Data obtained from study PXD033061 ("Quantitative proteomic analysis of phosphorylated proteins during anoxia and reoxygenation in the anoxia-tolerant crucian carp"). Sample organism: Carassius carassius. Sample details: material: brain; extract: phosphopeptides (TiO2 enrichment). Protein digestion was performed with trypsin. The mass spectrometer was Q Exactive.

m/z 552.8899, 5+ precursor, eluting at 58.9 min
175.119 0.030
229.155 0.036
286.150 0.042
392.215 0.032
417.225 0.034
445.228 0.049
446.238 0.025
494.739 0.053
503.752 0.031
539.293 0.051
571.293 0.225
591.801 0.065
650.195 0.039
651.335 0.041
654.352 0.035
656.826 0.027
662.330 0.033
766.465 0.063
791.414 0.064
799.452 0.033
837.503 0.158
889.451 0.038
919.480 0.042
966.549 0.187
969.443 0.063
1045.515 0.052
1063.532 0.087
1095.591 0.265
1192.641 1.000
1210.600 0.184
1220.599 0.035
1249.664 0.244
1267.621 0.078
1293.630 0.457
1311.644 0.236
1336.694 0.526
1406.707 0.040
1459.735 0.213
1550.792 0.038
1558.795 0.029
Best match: TPARN[+0.9840]LHQSGFTLSGPEEAPIRPAGR
Certainty: 0.85
Competing matches: TPAR[+0.9840]NLHQSGFTLSGPEEAPIRPAGR - 0.05
The site of the modification is ambiguous.
Modified residues: deamidation on N5
Elemental formula: C119H190N38O38
Monoisotopic mass: 2759.4103 Da
Error: +1.0 ppm
Explained intensity: 78%
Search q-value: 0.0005
Source protein: Dihydropyrimidinase-related protein 3-like isoform X1 (LOC113038234, A0A6P6IUB4)
Location: 620-645
Annotated peaks for the leading candidate: y11 (1192.64), y13 (1336.69), b12-H2O (1293.63), y10 (1095.59), y12 (1249.66), b12 (1311.64), y9 (966.55), b11 (1210.60), y8 (837.50), b10 (1063.53), b7 (791.41), y7 (766.47), b10-H2O (1045.52), y10-H2O^2 (539.29), y3-NH3 (286.15), b8 (919.48), b13-H2O (1406.71), b15-H2O (1550.79), b6 (654.35), y12^3 (417.23), b9^2 (503.75), y1 (175.12), y13^3 (446.24)